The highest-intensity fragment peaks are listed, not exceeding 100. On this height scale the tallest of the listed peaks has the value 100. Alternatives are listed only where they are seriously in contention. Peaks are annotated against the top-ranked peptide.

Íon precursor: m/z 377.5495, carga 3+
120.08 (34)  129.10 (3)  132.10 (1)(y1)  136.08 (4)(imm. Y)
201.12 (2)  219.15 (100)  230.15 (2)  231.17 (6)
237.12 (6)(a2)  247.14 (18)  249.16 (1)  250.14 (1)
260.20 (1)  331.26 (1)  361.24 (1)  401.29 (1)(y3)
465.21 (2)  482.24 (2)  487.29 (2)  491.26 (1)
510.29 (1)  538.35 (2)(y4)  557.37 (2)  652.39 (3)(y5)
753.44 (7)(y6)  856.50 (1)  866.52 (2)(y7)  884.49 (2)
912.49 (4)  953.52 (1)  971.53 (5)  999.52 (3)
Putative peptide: TYLTNHLRL
Probability: 0.90
Formula: C51H83N15O14
Monoisotopic mass: 1129.6244 Da
Mass error: +2.0 ppm
Taxon: Homo sapiens
Order not shown by the fragments: T1-Y2, L7-R8

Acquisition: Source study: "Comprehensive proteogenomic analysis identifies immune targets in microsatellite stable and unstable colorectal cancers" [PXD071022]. The specimen is from Homo sapiens. The experiment did not involve protease digestion of the sample. Acquisition was done on Orbitrap Ascend.